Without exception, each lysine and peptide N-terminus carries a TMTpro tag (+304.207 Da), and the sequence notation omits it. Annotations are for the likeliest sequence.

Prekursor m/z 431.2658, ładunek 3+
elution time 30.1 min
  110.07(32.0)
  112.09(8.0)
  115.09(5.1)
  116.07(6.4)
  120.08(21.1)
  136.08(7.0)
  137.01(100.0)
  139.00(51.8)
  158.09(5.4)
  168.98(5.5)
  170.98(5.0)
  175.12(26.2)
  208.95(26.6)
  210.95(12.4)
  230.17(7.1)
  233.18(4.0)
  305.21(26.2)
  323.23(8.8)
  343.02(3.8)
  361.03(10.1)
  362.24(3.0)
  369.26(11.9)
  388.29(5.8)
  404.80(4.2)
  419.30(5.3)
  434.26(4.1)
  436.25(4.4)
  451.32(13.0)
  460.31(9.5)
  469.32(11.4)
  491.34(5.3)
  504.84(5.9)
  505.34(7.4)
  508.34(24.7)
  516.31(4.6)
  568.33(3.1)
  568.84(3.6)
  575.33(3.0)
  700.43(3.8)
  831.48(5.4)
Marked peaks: 175.12 -> y1, 516.31 -> y4, 700.43 -> y6, 831.48 -> y7, 158.09 -> y1-NH3, 575.33 -> b2-NH3, 112.09 -> imm. R-NH3, 305.21 -> tag ion
Ranked matches: {"RMALVLER": 0.90}
Chemical formula: C50[13C]7H103N15[15N]2O14S; Calculated mass: 1290.7767 Da; Precursor mass error: -0.8 ppm; Share of listed intensity explained: 16%; Protein: Triokinase/FMN cyclase (TKFC, Q3LXA3); Position in protein: 373-380; Taxon: Homo sapiens; Observed mass: 1290.776 Da; Residues the ladder does not order: A3-L4, V5-E7

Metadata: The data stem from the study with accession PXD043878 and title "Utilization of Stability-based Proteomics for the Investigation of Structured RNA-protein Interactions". The material is from Homo sapiens. Experimental condition: strain: LNCaP; material: nuclear lysate. Digestion was done with trypsin. The measurements used Orbitrap Exploris 480 as the mass spectrometer and HCD for fragmentation.